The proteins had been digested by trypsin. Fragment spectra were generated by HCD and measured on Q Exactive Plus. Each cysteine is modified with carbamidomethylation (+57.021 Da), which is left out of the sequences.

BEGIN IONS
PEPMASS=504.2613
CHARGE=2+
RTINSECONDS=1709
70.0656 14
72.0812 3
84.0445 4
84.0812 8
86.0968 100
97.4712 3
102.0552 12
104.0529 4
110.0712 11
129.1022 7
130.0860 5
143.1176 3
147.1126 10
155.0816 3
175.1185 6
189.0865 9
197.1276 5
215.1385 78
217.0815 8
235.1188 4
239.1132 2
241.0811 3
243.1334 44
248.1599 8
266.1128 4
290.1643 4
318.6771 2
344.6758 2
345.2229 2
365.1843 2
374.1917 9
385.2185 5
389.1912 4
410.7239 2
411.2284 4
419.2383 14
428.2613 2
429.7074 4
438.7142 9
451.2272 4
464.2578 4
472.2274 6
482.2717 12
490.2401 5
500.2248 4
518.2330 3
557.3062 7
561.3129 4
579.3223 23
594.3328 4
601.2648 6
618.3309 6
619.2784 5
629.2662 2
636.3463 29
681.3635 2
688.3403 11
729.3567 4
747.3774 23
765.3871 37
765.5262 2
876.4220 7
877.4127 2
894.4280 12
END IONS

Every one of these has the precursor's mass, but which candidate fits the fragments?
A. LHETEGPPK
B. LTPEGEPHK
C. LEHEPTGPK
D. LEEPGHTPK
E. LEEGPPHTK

(E)
The number of matched b and y ions is 2 for A, 3 for B, 4 for C, 7 for D and 11 for E.

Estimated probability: 99%
Fragment ions:
immonium P: 70.0656
immonium E-H2O: 84.0445
immonium K-NH3: 84.0812
immonium L/I: 86.0968
immonium E: 102.0552
immonium H: 110.0712
y1-H2O: 129.1022
y1-NH3: 130.0860
y1: 147.1126
GP internal: 155.0816
a2: 215.1385
PH internal: 235.1188
HT internal: 239.1132
b2: 243.1334
y2: 248.1599
y5(2+): 290.1643
y6(2+): 318.6771
y7-H2O(2+): 374.1917
y3: 385.2185
GPPH internal: 389.1912
y8-H2O(2+): 438.7142
y4-H2O: 464.2578
y4: 482.2717
y5-H2O: 561.3129
y5: 579.3223
y6-H2O: 618.3309
y6: 636.3463
y7-H2O: 747.3774
y7: 765.3871
y8-H2O: 876.4220
y8: 894.4280